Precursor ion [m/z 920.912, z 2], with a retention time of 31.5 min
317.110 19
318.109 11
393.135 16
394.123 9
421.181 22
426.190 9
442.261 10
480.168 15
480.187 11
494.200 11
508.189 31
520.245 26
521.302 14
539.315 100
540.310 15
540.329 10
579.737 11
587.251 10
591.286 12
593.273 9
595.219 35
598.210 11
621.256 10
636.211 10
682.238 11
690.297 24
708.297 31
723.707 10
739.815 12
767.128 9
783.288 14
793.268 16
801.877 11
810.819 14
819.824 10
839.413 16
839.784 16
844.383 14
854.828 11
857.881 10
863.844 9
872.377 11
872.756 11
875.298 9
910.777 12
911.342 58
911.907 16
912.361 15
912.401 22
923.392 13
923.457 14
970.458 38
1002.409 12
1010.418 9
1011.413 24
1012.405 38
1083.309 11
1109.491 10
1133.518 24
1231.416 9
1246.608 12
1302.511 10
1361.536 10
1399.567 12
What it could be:
1. C[Pyro-carbamidomethyl]VHQSLYMGNEPPPTK	moderate
Ion assignments:
317.110 19 n/a
318.109 11 n/a
393.135 16 n/a
394.123 9 n/a
421.181 22 n/a
426.190 9 n/a
442.261 10 y4
480.168 15 n/a
480.187 11 n/a
494.200 11 n/a
508.189 31 b4
520.245 26 n/a
521.302 14 y5-H2O
539.315 100 y5
540.310 15 n/a
540.329 10 n/a
579.737 11 n/a
587.251 10 n/a
591.286 12 n/a
593.273 9 n/a
595.219 35 b5
598.210 11 n/a
621.256 10 n/a
636.211 10 n/a
682.238 11 n/a
690.297 24 b6-H2O
708.297 31 b6
723.707 10 n/a
739.815 12 b13-H2O(2+)
767.128 9 n/a
783.288 14 n/a
793.268 16 n/a
801.877 11 n/a
810.819 14 n/a
819.824 10 n/a
839.413 16 y8
839.784 16 n/a
844.383 14 n/a
854.828 11 n/a
857.881 10 n/a
863.844 9 n/a
872.377 11 n/a
872.756 11 n/a
875.298 9 n/a
910.777 12 n/a
911.342 58 n/a
911.907 16 parent-H2O(2+)
912.361 15 n/a
912.401 22 parent-NH3(2+)
923.392 13 n/a
923.457 14 n/a
970.458 38 y9
1002.409 12 b8
1010.418 9 n/a
1011.413 24 n/a
1012.405 38 n/a
1083.309 11 n/a
1109.491 10 n/a
1133.518 24 y10
1231.416 9 n/a
1246.608 12 y11
1302.511 10 b11
1361.536 10 n/a
1399.567 12 b12

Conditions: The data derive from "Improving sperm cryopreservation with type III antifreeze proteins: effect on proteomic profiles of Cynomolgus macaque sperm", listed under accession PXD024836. Sample conditions: organism: Macaca fascicularis; material: sperm. Proteolytic enzyme: trypsin. Instrument | timsTOF Pro.